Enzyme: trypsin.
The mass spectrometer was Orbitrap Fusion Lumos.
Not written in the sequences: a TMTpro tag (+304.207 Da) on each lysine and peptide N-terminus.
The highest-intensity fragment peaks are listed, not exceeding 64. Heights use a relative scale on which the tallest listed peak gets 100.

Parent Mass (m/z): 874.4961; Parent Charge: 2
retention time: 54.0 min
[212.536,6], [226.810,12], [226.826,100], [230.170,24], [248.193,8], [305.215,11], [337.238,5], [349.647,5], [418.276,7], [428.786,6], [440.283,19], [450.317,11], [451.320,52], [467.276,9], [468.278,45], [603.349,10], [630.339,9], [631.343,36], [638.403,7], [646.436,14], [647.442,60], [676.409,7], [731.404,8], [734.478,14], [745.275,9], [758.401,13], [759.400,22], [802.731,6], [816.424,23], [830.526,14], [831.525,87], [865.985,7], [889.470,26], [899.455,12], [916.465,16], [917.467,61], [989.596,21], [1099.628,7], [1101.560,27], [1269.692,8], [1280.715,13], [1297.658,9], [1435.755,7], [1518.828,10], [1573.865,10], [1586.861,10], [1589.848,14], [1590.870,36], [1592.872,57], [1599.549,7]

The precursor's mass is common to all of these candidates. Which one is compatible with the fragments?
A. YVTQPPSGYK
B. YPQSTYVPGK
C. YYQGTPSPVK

Choose C, YYQGTPSPVK. Matched b and y ions stand at 4 for A, 4 for B and 12 for C.

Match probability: 99%
Peak labels: cleaved tag = 305.215; a1 = 440.283; y1 = 451.320; b1 = 468.278; a2 = 603.349; b2 = 631.343; y3 = 647.442; a3 = 731.404; y4 = 734.478; b3 = 759.400; b4 = 816.424; y5 = 831.525; prec-NH3 2+ = 865.985; a5 = 889.470; b5-H2O = 899.455; b5 = 917.467; y7 = 989.596; b7 = 1101.560; y9 = 1280.715